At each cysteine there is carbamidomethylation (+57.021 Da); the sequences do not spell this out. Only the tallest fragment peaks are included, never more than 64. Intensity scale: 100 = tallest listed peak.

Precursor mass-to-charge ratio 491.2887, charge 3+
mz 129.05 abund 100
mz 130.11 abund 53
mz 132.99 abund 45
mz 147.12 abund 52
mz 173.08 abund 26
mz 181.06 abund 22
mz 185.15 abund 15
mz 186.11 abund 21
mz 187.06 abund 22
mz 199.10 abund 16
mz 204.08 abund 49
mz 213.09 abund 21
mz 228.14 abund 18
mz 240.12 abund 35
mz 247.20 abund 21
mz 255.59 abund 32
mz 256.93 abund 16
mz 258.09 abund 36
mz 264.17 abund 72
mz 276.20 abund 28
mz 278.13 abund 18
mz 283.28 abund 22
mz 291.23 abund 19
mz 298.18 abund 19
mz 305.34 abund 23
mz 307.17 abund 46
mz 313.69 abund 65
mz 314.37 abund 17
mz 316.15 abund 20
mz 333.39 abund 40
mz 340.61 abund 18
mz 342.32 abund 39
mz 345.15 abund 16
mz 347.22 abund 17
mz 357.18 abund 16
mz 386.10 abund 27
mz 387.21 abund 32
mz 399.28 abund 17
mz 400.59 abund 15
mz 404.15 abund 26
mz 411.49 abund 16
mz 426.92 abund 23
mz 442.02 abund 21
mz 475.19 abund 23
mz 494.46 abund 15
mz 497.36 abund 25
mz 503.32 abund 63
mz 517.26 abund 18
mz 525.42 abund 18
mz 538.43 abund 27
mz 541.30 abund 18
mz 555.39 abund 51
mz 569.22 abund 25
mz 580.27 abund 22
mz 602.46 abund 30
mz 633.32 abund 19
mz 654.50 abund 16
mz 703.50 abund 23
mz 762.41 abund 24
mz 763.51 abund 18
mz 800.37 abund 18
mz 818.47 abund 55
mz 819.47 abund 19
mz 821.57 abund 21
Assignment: KKGQIVDTVVQEK - secure, 99%
Theoretical neutral mass: 1470.8406 Da
Precursor mass error: +2.5 ppm
Explained intensity: 27%
Precursor neutral mass: 1470.844 Da
Order taken from the database: K1-I5
Fragment annotation: 147.12 y(1), 276.20 y(2), 404.15 y(3), 503.32 y(4), 602.46 y(5), 703.50 y(6), 818.47 y(7), 555.39 b(5), 654.50 b(6), 426.92 b(8)-H2O 2+, 129.05 b(2) 2+ or y(1)-H2O, 819.47 y(7) iso1

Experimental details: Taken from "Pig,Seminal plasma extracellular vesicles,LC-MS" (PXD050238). Taxonomy: Sus scrofa domesticus. Proteomics of seminal plasma extracellular vesicles from boars with extremely high or low sperm motility, to find protein biomarkers related to sperm motility. Twelve boars were studied, six per motility group. The sample: strain: Yorkshire; material: seminal plasma extracellular vesicles; extract: ultracentrifugation-isolated vesicles, urea lysis, FASP trypsin digest. The proteins were cleaved with trypsin. The instrument was Orbitrap Fusion, and the fragmentation method was HCD. Fragment m/z values are accurate only to about 0.5.